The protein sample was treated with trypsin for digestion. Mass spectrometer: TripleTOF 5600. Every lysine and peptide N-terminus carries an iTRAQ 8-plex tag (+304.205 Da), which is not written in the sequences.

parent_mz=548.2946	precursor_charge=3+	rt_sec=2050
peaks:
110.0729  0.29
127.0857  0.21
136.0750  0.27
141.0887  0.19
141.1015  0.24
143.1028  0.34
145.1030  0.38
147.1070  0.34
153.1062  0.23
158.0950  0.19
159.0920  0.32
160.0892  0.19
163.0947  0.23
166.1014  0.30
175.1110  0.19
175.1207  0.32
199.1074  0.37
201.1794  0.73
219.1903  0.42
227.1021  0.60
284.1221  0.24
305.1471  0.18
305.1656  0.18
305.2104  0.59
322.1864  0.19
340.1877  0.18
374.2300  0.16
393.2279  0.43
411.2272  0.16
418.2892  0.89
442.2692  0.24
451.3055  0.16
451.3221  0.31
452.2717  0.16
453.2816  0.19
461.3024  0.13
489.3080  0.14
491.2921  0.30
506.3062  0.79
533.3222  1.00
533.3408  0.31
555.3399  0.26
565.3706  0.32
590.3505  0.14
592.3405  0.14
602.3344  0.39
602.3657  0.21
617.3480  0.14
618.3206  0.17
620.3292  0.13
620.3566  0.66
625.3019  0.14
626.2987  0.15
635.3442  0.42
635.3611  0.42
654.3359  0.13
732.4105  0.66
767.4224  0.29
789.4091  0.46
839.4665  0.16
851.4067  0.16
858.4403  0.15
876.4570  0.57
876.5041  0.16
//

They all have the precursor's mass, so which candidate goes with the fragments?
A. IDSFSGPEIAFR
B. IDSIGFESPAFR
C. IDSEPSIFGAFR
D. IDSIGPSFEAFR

Answer: A

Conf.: secure
Identified fragments: 175.1207 y1, 322.1864 y2, 393.2279 y3, 506.3062 y4, 635.3442 y5, 732.4105 y6, 876.4570 y8, 418.2892 b1, 533.3222 b2, 620.3566 b3, 767.4224 b4, 158.0950 y1-NH3, 305.1656 y2-NH3, 617.3480 y5-H2O, 618.3206 y5-NH3, 858.4403 y8-H2O, 602.3344 b3-H2O, 284.1221 internal-GPE, 340.1877 internal-PEI, 305.2104 tag ion